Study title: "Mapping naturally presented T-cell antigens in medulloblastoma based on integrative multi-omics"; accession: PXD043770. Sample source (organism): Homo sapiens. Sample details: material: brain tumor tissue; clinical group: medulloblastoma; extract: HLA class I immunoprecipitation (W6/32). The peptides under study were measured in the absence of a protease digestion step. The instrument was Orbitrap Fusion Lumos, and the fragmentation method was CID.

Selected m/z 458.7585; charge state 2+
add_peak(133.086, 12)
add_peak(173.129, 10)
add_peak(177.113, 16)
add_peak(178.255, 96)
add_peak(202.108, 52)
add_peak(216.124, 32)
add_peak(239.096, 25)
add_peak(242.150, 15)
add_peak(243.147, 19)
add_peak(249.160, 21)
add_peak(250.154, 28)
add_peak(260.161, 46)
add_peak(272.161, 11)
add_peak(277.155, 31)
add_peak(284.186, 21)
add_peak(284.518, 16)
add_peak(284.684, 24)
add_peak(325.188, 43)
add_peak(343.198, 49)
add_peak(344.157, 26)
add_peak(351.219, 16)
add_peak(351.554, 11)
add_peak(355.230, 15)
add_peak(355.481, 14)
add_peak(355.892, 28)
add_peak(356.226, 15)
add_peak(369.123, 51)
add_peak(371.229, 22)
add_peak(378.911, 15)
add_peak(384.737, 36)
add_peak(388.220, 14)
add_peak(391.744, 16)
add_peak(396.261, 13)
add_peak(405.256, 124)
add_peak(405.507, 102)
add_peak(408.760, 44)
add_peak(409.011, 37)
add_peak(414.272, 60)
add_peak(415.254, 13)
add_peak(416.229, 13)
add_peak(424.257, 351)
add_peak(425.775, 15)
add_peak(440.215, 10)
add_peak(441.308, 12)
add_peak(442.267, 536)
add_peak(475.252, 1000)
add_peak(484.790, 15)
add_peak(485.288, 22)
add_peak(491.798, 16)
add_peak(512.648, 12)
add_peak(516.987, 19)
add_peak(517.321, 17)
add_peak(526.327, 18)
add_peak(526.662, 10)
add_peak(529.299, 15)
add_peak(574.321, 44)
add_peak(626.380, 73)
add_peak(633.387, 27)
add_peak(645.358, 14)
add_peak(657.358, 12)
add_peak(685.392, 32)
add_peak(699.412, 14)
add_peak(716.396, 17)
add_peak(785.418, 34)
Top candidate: SLAAVSQQL
Confidence: 0.99
Could also be: none
PTMs: none
Chemical formula: C39H69N11O14
Monoisotopic mass: 915.5025 Da
Mass error: -0.1 ppm
Explained intensity: 64%
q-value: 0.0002
Species: Homo sapiens
Order not shown by the fragments: S1-L2
Peak assignments:
- a2, 173.13
- y2-18, 242.15
- y2, 260.16
- b3, 272.16
- b4-18, 325.19
- b4, 343.20
- SQQ internal, 344.16
- y3, 388.22
- a5, 414.27
- b5-18, 424.26
- b5, 442.27
- y4, 475.25
- b6, 529.30
- y5, 574.32
- y6, 645.36
- b7, 657.36
- y7, 716.40
- b8, 785.42